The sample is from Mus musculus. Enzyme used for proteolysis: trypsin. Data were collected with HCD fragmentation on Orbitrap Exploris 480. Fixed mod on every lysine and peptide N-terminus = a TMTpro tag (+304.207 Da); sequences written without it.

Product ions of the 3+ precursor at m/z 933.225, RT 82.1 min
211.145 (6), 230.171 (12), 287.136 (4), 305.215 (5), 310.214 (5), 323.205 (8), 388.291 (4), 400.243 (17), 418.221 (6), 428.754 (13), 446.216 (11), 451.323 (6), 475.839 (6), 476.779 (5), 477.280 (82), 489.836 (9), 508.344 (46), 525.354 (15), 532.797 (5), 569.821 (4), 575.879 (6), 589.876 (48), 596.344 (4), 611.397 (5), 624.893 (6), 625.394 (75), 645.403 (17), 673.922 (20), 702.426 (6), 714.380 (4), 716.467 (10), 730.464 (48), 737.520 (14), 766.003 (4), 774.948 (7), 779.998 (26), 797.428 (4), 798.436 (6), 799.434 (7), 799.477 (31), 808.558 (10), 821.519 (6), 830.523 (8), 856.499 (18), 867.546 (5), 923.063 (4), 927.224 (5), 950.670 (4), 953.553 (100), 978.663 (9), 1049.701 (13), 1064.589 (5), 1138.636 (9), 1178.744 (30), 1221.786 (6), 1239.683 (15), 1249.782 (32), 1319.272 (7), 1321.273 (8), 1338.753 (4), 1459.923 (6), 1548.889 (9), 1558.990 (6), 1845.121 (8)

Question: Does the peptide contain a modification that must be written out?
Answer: None.

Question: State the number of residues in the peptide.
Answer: It has 20 residues.

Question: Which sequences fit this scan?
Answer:
* KAGLAEAPLVTGQPGPGHGK: 99%

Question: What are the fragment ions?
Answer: 211.145 internal PL; 287.136 internal TGQ; 305.215 cleaved tag; 310.214 internal PLV; 323.205 y3++; 400.243 y5++; 428.754 y6++; 446.216 internal PGPGH; 451.323 y1; 477.280 y7++; 489.836 b4++; 508.344 y2; 525.354 b5++; 532.797 y8-NH3++; 569.821 y9++; 589.876 b6++; 596.344 internal PLVTGQ; 625.394 b7++; 645.403 y3; 673.922 b8++; 702.426 y4; 730.464 b9++; 737.520 b1; 774.948 y13++; 779.998 b10++; 799.477 y5; 808.558 b2; 821.519 b11-H2O++; 830.523 b11++; 856.499 y6; 923.063 b13++; 927.224 parent-H2O+++; 950.670 a4; 953.553 y7; 978.663 b4; 1049.701 b5; 1064.589 y8-NH3; 1138.636 y9; 1178.744 b6; 1221.786 a7; 1239.683 y10; 1249.782 b7; 1338.753 y11; 1459.923 b9; 1548.889 y13; 1558.990 b10; 1845.121 b13

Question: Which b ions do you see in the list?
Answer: b1, b2, b4, b5, b6, b7, b8, b9, b10, b11 and b13.

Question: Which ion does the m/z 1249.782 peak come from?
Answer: mz=1249.782; ion=b7; description=the first 7 residues (KAGLAEA), charge 1+

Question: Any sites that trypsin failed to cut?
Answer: 1: after K1.

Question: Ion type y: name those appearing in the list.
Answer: y1, y2, y3, y4, y5, y6, y7, y9, y10, y11 and y13.